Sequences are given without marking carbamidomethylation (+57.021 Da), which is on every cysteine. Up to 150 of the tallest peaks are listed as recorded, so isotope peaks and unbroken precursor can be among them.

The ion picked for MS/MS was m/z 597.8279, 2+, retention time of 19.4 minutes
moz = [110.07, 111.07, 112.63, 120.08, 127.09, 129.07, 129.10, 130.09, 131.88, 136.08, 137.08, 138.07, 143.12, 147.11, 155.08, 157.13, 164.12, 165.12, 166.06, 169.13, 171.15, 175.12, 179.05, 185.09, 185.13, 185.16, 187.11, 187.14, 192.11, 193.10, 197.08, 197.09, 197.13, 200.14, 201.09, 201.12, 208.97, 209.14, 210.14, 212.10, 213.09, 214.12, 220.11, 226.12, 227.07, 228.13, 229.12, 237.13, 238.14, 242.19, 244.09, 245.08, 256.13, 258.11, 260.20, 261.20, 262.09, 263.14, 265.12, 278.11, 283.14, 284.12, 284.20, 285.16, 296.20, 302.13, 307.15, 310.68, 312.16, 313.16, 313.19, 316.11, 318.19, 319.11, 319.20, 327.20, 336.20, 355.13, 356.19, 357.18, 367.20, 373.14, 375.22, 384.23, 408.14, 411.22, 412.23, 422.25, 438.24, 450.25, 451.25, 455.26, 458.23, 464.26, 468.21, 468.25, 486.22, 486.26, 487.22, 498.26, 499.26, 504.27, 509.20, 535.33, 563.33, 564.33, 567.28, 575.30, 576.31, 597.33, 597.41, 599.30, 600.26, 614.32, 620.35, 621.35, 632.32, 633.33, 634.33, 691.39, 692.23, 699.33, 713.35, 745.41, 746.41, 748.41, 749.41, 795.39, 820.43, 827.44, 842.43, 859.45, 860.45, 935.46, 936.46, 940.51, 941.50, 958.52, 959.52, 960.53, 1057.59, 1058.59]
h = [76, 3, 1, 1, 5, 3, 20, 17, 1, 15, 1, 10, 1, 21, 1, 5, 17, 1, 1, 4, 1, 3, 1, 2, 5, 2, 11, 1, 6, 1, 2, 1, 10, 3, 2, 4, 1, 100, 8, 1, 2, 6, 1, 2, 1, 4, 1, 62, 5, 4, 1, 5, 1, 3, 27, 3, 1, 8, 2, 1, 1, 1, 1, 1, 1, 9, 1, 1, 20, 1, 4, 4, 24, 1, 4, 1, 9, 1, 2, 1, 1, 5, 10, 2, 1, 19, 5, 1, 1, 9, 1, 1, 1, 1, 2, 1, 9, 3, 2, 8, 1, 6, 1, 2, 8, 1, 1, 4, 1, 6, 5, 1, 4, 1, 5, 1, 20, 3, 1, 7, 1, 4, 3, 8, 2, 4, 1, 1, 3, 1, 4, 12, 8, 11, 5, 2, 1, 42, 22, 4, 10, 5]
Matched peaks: 110.07 imm(H), 111.07 imm(H) isotope, 129.07 internal GA, 129.10 y1-H2O, 130.09 y1-NH3, 147.11 y1, 200.14 internal NI-CO, 201.09 internal AE, 201.12 internal DL-CO, 209.14 a2, 210.14 a2 isotope, 214.12 internal VN, 227.07 internal ED-H2O, 228.13 internal NI, 229.12 internal DL, 237.13 b2, 238.14 b2 isotope, 242.19 y2-H2O, 245.08 internal ED, 258.11 internal GAE, 260.20 y2, 261.20 y2 isotope, 285.16 internal NIG, 310.68 b6^2+, 313.19 internal VVN, 316.11 internal AED, 318.19 b3-H2O, 319.20 b3-H2O isotope, 327.20 internal VNI, 336.20 b3, 356.19 internal NIGA, 373.14 internal GAED, 375.22 y3, 384.23 internal VNIG, 422.25 a4, 450.25 b4, 451.25 b4 isotope, 486.26 y4-H2O, 504.27 y4, 535.33 a5, 563.33 b5, 564.33 b5 isotope, 575.30 y5, 576.31 y5 isotope, 614.32 y6-H2O, 620.35 b6, 621.35 b6 isotope, 632.32 y6, 633.33 y6 isotope, 634.33 y6 2nd isotope, 691.39 b7, 745.41 y7, 746.41 y7 isotope, 820.43 b8, 842.43 y8-NH3, 859.45 y8, 860.45 y8 isotope, 935.46 b9, 936.46 b9 isotope, 940.51 y9-H2O, 941.50 y9-NH3, 958.52 y9, 959.52 y9 isotope, 960.53 y9 2nd isotope, 1057.59 y10, 1058.59 y10 isotope
Sequence: HVVNIGAEDLK
Confidence: 0.99
Elemental formula: C52H87N15O17
Calculated mass: 1193.6404 Da
Precursor error: +0.7 ppm
Explained intensity: 72%
Taxon: Homo sapiens
Cleavage: one end was not made by the enzyme
Order taken from the database: none

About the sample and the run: The sample derives from Homo sapiens. The sample: material: sputum. Proteins were proteolysed with trypsin. Run on Q Exactive HF.